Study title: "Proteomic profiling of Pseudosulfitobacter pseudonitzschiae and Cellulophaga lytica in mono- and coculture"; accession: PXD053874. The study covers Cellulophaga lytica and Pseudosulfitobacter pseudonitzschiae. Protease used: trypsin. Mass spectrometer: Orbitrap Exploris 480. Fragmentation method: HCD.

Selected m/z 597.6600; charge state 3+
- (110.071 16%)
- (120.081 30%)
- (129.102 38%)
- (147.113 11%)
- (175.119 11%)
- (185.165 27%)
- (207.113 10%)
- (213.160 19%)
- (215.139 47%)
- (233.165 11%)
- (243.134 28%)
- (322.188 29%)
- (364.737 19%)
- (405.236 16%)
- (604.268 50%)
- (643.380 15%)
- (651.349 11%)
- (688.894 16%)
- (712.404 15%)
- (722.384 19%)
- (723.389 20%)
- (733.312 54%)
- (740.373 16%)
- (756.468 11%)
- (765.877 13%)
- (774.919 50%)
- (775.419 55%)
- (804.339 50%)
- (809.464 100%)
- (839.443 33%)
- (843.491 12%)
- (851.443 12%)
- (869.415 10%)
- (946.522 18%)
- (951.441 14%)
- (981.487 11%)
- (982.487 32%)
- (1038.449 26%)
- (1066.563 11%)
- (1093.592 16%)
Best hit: IEGDALVFHPPTNRPK [confident]
Mods: none | Molecular formula: C81H127N23O23 | Calculated monoisotopic mass: 1789.9475 Da | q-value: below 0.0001 | Measured neutral mass: 1789.958 Da | Residues whose order the peaks leave open: G3-D4, A5-V7, P11-P15
Fragment matches: y1 = 147.113, y6 = 712.404, y7 = 809.464, y7++ = 405.236, y8 = 946.522, y9 = 1093.592, y12++ = 688.894, y14++ = 774.919, y15++ = 839.443, b2 = 243.134, y1-H2O = 129.102, a2 = 215.139, int. LV-CO = 185.165, int. LV = 213.160, immonium H = 110.071, immonium F = 120.081, y14++ M+1 = 775.419
Probably co-isolated: KGKESIISFAEGDEQR, 3+, precursor 598.64. Ions: y1 = 175.119, y5 = 604.268, b6 = 643.380, y6 = 733.312, b7 = 756.468, b8 = 843.491, y9 = 1038.449